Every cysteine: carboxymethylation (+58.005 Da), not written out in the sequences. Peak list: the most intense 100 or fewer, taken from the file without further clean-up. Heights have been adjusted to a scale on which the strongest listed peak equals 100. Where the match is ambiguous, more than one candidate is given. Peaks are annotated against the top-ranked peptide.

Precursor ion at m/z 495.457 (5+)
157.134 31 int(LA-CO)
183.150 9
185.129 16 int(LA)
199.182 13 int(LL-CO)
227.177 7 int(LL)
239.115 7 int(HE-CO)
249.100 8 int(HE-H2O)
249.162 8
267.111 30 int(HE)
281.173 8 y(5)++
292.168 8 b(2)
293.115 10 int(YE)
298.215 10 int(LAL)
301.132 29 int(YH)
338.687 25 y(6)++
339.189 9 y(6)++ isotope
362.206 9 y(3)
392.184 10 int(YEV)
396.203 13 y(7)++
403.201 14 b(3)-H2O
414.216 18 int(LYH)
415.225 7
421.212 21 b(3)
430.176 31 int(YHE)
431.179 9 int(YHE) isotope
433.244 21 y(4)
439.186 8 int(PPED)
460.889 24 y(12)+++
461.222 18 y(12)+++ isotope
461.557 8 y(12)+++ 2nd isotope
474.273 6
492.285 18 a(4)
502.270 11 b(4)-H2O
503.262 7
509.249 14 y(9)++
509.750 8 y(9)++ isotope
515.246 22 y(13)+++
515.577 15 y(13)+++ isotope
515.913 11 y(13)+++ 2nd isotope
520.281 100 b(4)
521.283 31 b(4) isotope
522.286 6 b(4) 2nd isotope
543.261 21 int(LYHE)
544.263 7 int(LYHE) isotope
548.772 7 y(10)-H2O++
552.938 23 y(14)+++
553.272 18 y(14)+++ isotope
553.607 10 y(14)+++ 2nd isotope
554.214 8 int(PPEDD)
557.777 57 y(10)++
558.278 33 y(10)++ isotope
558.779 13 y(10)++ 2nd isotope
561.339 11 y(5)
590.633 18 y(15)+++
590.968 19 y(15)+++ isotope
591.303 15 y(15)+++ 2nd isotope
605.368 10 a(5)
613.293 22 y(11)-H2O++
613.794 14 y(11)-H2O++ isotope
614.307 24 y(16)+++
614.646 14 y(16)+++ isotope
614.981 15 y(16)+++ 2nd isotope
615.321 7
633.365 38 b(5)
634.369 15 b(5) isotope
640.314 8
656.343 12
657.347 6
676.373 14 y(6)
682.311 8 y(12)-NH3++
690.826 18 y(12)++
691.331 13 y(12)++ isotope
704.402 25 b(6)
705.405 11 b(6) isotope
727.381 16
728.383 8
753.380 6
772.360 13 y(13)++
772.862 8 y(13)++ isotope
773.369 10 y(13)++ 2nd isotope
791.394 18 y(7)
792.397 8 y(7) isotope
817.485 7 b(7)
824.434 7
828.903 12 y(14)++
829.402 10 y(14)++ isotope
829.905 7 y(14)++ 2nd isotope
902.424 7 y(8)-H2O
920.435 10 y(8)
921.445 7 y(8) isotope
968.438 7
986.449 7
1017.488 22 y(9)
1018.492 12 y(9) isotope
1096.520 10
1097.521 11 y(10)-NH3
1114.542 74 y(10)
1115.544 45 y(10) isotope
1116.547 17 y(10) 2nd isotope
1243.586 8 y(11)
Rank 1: KYEVLALLYHEPPEDDKASQK - 99%
Modified residues: none | Formula: C112H173N27O36 | Calculated mass: 2472.2537 Da | Bonds covered: 17 of 20 | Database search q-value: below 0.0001 | From protein: Calsequestrin (CASQ1, A0A8D0QQ55) | Residues: 63-83 | Neutral mass: 2472.249 Da | Stretches of unproven order: K1-Y2, S19-K21

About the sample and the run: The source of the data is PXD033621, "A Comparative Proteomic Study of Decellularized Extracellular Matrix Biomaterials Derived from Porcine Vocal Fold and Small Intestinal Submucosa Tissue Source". Taxon: Sus scrofa. Sample details: material: vocal fold; treatment: decellularized. Cleaved with trypsin. Which instrument? Orbitrap Fusion.